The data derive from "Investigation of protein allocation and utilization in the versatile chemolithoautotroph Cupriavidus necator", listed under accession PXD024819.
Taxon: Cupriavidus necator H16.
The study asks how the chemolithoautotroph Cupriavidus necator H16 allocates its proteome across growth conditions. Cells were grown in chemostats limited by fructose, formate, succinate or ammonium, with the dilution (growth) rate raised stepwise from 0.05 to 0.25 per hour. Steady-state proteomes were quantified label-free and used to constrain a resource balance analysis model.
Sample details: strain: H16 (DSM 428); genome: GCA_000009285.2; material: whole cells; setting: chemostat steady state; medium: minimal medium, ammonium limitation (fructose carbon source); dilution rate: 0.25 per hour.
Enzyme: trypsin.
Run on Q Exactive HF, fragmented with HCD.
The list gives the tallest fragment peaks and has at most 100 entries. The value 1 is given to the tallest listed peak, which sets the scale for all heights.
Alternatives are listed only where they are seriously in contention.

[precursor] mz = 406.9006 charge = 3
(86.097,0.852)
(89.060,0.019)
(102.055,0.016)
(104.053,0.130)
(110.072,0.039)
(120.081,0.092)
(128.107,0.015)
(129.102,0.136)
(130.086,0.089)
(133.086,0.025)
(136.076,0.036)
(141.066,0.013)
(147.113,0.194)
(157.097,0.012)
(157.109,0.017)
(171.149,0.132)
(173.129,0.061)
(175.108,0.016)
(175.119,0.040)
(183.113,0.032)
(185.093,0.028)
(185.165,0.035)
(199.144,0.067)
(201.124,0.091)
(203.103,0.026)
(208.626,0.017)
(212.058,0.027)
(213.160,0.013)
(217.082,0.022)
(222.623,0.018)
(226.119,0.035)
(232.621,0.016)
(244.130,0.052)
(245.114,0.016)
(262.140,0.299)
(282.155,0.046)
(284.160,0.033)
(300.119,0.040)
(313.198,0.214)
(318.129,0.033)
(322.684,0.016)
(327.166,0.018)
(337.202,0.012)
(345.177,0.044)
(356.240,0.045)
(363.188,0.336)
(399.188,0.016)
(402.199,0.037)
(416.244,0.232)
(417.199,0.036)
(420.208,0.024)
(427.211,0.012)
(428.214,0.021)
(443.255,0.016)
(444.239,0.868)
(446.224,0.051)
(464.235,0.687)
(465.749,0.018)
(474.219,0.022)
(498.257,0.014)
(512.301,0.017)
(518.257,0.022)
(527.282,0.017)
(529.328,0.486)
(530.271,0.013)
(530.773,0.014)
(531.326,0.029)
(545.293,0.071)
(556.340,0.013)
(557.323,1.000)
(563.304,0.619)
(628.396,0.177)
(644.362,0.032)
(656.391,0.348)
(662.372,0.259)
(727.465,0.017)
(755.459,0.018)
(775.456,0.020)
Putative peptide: RVGMIVVTTDK
Match confidence: 0.99
Mods: none | Elemental formula: C52H95N15O16S | Precursor mass error: -0.2 ppm | Bonds covered: 8 of 10
Identified fragments:
147.11,y1
262.14,y2
363.19,y3
464.24,y4
232.62,y4++
563.30,y5
282.16,y5++
662.37,y6
775.46,y7
313.20,b3
444.24,b4
222.62,b4++
557.32,b5
656.39,b6
755.46,b7
129.10,y1-H2O
130.09,y1-NH3
244.13,y2-H2O
245.11,y2-NH3
345.18,y3-H2O
446.22,y4-H2O
545.29,y5-H2O
644.36,y6-H2O
322.68,y6-H2O++
120.08,b2-NH3++
427.21,b4-NH3
416.24,a4
529.33,a5
628.40,a6
727.47,a7
157.10,int. VG
171.15,int. VV-CO
173.13,int. VT-CO
175.11,int. TT-CO
183.11,int. VT-H2O
185.09,int. TT-H2O
185.17,int. IV-CO
199.14,int. VV
201.12,int. VT
203.10,int. TT
213.16,int. IV
217.08,int. TD
300.12,int. TTD-H2O
318.13,int. TTD
417.20,int. VTTD
86.10,imm L/I
104.05,imm M